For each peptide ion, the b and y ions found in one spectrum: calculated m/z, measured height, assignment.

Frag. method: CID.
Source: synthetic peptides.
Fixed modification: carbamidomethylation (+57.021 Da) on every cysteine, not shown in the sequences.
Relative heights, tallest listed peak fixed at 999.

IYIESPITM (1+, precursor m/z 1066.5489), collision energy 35
461.243(999) = y(4)
917.498(889) = b(8)
816.450(709) = b(7)
548.275(410) = y(5)
703.366(260) = b(6)
790.401(190) = y(7)
606.313(180) = b(5)
677.317(120) = y(6)
519.281(50) = b(4)
364.190(20) = y(3)
390.239(20) = b(3)
953.465(20) = y(8)

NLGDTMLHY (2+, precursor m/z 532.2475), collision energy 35
836.361(999) = y(7)
228.134(240) = b(2)
475.226(90) = y(8)^2+
664.312(90) = y(5)
779.339(80) = y(6)
432.224(60) = y(3)
563.265(50) = y(4)
319.140(40) = y(2)
400.183(40) = b(4)
441.711(40) = b(8)^2+
182.081(30) = y(1)
285.156(30) = b(3)
501.230(30) = b(5)
882.414(30) = b(8)
632.271(10) = b(6)
745.355(10) = b(7)

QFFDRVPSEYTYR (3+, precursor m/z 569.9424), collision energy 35
716.846(999) = y(11)^2+
458.214(588) = y(7)^2+
602.293(294) = y(4)
915.421(235) = y(7)
585.799(176) = y(9)^2+
643.312(176) = y(10)^2+
338.182(118) = y(2)
439.230(118) = y(3)
489.246(118) = b(8)^2+
731.336(118) = y(5)
818.368(118) = y(6)
977.484(118) = b(8)

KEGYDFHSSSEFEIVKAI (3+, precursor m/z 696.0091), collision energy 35
878.397(999) = b(15)^2+
828.862(599) = b(14)^2+
979.463(360) = y(17)^2+
772.320(350) = b(13)^2+
747.385(320) = y(13)^2+
593.257(250) = b(5)
942.444(240) = b(16)^2+
819.497(130) = y(7)
977.963(120) = b(17)^2+
914.941(110) = y(16)^2+
331.234(100) = y(3)
634.265(100) = b(11)^2+
707.799(90) = b(12)^2+
672.429(80) = y(6)
1209.636(70) = y(11)
430.302(60) = y(4)
482.712(60) = b(8)^2+
439.196(50) = b(7)^2+
543.386(50) = y(5)
673.851(50) = y(12)^2+
740.325(50) = b(6)
877.384(50) = b(7)
1035.572(40) = y(9)
1122.604(40) = y(10)
526.228(30) = b(9)^2+
886.430(30) = y(15)^2+
948.540(30) = y(8)
561.806(20) = y(10)^2+
569.744(20) = b(10)^2+
804.899(20) = y(14)^2+
258.145(10) = b(2)